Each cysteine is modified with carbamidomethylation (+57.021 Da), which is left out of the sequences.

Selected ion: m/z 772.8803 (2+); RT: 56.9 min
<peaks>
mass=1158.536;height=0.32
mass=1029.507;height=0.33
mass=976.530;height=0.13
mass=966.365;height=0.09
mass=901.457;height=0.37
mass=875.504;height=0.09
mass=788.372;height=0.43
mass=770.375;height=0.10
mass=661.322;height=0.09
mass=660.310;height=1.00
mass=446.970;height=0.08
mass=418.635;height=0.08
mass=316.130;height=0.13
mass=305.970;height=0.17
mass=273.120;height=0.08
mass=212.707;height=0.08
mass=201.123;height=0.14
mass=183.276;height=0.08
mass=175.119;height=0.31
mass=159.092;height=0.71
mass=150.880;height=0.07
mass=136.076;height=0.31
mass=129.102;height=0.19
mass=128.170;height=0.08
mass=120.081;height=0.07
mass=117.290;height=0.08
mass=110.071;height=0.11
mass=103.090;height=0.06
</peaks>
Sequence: LSWEQLQPCLDR
P(correct): 0.99
Mods: only the fixed ones; Theoretical neutral mass: 1543.7453 Da; Cleavages seen: 6 of 11; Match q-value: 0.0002; Species: Homo sapiens; Measured neutral mass: 1543.746 Da; Stretches of unproven order: L1-S2, W3-E4, P8-D11
Peak labels: 660.310 (y(5)); 159.092 (W immonium); 788.372 (y(6)); 901.457 (y(7)); 1029.507 (y(8)); 175.119 (y(1)); 201.123 (b(2)); 316.130 (int(WE)); 273.120 (y(2)-NH3)

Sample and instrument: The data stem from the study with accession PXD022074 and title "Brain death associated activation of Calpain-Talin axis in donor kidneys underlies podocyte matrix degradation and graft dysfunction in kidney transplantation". The sample was obtained from Homo sapiens. Sample conditions: run type: fraction series; material: kidney cortex biopsy, pooled; fraction: gel slice 07. Digested with trypsin. Acquisition was done on Q Exactive HF.